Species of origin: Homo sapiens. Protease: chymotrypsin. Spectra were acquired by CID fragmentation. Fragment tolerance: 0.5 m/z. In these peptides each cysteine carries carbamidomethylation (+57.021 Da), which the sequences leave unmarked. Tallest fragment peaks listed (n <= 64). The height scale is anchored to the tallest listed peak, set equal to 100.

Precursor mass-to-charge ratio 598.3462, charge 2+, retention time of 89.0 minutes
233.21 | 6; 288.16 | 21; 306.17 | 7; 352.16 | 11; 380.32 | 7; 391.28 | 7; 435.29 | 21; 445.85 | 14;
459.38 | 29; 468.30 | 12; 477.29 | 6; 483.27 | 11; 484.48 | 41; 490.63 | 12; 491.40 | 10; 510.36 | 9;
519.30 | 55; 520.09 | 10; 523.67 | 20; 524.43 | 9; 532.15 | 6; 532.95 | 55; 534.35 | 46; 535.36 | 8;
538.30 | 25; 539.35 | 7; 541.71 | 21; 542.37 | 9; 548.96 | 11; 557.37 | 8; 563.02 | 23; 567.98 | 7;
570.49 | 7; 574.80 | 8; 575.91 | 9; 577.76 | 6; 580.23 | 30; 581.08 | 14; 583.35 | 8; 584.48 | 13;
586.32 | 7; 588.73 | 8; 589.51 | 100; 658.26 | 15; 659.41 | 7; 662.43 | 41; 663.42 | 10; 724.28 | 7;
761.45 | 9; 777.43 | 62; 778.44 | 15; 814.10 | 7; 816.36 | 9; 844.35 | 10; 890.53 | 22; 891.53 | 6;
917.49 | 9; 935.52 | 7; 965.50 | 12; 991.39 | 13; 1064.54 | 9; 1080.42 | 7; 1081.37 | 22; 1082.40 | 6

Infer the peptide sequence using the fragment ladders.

Given a precursor m/z of 598.3462 and a charge of 2+, the neutral mass equals 1194.678 Da.

y series read C-terminus first; origin at water plus a proton (19.018):
y? 435.29: +416.27 = a gap of unknown composition
y? 534.35: +99.06 = V
y? 662.43: +128.08 = K/Q
y? 777.43: +115.00 = D
y? 890.53: +113.10 = L/I
From: last y ion; to: whole peptide (MH+); difference: 305.16 = a gap of unknown composition

b series | from N-terminus | start H+ (1.007):
b? 306.17: +305.16 = a gap of unknown composition
b? 761.45: +455.28 = a gap of unknown composition
b? 917.49: +156.04 = R
b? 1064.54: +147.05 = F
From the end of the b ladder to the whole peptide (MH+, less water): 113.13 = L/I

So far the sequence reads (305.16 Da)LD(K/Q)VRFL, with masses in place of the unread parts. L = Leu or Ile.

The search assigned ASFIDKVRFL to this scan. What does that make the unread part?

305.16 = ASF (calculated 305.138)
The whole peptide comes to 1194.676 Da, against 1194.678 measured.

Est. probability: 0.99
Assigned peaks: 288.16 b3-H2O; 306.17 b3; 380.32 y6-H2O++; 391.28 a4; 435.29 y3; 445.85 y7++; 459.38 b8++; 519.30 y8++; 532.95 b9++; 534.35 y4; 535.36 y4 iso1; 563.02 y9++; 589.51 p-H2O++; 662.43 y5; 663.42 y5 iso1; 761.45 b7; 777.43 y6; 778.44 y6 iso1; 890.53 y7; 891.53 y7 iso1; 917.49 b8; 1064.54 b9